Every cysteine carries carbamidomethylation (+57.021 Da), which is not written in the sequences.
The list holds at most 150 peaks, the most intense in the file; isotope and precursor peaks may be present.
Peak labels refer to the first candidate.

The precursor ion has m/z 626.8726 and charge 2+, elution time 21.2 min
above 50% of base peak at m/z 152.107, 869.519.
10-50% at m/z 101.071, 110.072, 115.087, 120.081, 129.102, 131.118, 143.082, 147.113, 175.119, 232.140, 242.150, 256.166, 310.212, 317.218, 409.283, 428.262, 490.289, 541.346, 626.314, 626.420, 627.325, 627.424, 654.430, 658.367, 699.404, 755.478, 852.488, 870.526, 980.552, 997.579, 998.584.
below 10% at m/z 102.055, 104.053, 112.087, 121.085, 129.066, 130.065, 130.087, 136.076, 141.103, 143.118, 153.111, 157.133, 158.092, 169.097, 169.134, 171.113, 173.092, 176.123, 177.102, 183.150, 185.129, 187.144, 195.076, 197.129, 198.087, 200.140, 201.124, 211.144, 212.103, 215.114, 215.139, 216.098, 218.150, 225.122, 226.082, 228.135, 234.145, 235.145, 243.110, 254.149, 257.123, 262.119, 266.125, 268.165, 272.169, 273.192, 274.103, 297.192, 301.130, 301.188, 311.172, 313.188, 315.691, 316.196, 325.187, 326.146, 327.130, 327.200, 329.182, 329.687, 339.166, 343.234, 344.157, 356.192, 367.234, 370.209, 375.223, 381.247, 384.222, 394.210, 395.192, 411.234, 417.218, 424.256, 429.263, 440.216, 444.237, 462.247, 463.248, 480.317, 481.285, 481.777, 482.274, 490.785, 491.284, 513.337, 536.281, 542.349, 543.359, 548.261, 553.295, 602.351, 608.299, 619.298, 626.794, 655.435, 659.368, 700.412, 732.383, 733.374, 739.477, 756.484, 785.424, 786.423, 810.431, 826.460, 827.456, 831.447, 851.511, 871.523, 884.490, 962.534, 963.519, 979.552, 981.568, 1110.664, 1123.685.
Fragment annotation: imm(Q) = 101.071; imm(R-17) = 112.087; a2 = 115.087; b2 = 143.082; y1-17 = 158.092; y1 = 175.119; y1 13C = 176.123; y2-17 = 215.114; y2 = 232.140; b3 = 256.166; int(NTI-18) = 311.172; int(ALQ) = 313.188; int(QNT-18) = 326.146; int(NTI) = 329.182; int(QNT) = 344.157; int(LQN) = 356.192; int(LK(cr)G) = 367.234; b4 = 384.222; y3-17 = 411.234; y3 = 428.262; y3 13C = 429.263; int(ILK(cr)G) = 480.317; y8-18(2+) = 490.289; y4 = 541.346; y4 13C = 542.349; y5 = 654.430; y5 13C = 655.435; y6 = 755.478; y6 13C = 756.484; y7-18 = 851.511; y7-17 = 852.488; y7 = 869.519; y7 13C = 870.526; y7 13C2 = 871.523; y8-17 = 980.552; y8 = 997.579; y8 13C = 998.584; y9 = 1110.664
Best candidate: AALQNTILK(cr)GR, probability 99%
Modified residues: crotonylation on K9
Chemical formula: C55H97N17O16
Calculated monoisotopic mass: 1251.7299 Da
Share of listed intensity explained: 36%
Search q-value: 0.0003
From protein: NADH-quinone oxidoreductase subunit C/D (nuoC, Q8XCW9)
Location: 397-407
Protein's organism: Escherichia coli
Observed mass: 1251.731 Da
Order taken from the database: none

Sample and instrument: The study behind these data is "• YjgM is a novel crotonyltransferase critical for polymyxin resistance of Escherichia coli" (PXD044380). The sample under study is from Escherichia coli. Recorded for this sample: material: whole-cell protein; genotype: wild type; extract: crotonyl-lysine peptide enrichment. The proteins had been digested by trypsin. Instrument: Q Exactive; fragmentation: HCD.